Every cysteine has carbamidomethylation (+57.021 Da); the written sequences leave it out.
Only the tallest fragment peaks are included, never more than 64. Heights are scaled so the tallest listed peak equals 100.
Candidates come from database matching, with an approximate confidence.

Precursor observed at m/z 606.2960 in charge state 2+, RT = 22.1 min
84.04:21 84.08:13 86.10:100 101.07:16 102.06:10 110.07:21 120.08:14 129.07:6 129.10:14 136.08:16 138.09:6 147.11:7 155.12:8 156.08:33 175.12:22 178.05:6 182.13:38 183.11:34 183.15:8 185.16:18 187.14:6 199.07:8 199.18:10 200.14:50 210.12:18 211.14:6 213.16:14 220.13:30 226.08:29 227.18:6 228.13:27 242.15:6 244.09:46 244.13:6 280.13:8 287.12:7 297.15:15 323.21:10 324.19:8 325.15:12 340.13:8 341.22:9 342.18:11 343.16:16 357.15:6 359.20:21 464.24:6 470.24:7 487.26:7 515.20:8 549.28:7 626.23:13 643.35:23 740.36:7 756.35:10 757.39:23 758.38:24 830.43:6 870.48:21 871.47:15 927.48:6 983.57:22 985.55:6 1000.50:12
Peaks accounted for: y1+ 156.08 | y2+ 287.12 | y4+ 515.20 | y6+ 756.35 | b2+ 244.09 | b3+ 343.16 | y5-NH3+ 626.23 | b2-H2O+ 226.08 | b3-H2O+ 325.15 | a1+ 102.06 | int(QNN) 357.15 | imm E-H2O 84.04 | imm L/I 86.10 | imm Q 101.07 | imm H 110.07
Candidates, best first:
  ENVLIQNNMH (prob. 0.99)
Modifications: none | Molecular formula: C50H82N16O17S | Precursor error: +0.8 ppm | Matched intensity: 34% | Cleavages seen: 6 of 9 | Taxon: Plasmodium falciparum | Precursor neutral mass: 1210.577 Da | Cleavage: one end was not made by the enzyme | Order taken from the database: E1-N2, I5-Q6

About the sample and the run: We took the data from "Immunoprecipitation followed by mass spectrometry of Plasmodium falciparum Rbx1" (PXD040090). organism=Plasmodium falciparum 3D7. Experimental condition: treatment: Myc-Trap immunoprecipitation; extract: anti-Myc immunoprecipitate eluate. The peptides come from proteins digested with trypsin. How were the spectra acquired? On Q Exactive HF, using HCD.